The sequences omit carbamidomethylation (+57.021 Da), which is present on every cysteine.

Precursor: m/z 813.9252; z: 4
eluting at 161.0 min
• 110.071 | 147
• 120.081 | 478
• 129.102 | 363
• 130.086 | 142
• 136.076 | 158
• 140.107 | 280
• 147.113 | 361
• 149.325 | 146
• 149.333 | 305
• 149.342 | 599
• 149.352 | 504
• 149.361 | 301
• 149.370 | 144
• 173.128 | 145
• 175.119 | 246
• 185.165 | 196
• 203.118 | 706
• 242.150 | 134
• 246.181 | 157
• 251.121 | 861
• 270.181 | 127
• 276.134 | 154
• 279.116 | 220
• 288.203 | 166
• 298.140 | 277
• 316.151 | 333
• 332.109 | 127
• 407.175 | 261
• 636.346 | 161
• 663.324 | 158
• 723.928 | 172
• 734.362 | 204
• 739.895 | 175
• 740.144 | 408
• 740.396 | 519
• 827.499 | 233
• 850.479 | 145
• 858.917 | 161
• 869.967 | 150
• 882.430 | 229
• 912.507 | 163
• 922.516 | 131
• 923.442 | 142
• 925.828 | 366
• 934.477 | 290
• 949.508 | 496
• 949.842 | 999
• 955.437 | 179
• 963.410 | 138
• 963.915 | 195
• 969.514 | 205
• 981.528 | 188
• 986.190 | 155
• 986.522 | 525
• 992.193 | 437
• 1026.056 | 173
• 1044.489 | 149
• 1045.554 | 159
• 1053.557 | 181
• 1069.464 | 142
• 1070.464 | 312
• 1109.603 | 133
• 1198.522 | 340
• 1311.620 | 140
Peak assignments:
y1: 147.113
y2: 246.181
y12^2: 723.928
y15^2: 912.507
y17^2: 1045.554
y18^2: 1109.603
y23^3: 925.828
y24^3: 949.508
y25^3: 992.193
b2: 279.116
b3: 407.175
y1-H2O: 129.102
y1-NH3: 130.086
a2: 251.121
int. AGL: 242.150
int. GLV: 270.181
int. FAG: 276.134
int. SED: 332.109
Imm-H: 110.071
Imm-F: 120.081
Imm-Y: 136.076
y24^3+i: 949.842
Best hit: FMQASEDLLKEHYVDLK[Propionyl]DRPFFAGLVK (confidence 30%)

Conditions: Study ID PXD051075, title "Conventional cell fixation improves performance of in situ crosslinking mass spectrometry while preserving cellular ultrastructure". The study covers Escherichia coli and Homo sapiens. Sample conditions: strain: A549; material: cells; treatment: no fixation; dose: 1 mM labeling reagent; time: 30 min labeling; medium: Ham's F-12K with 10% FBS. Cleavage enzyme: trypsin. MS instrument: Orbitrap Eclipse | fragmentation: HCD.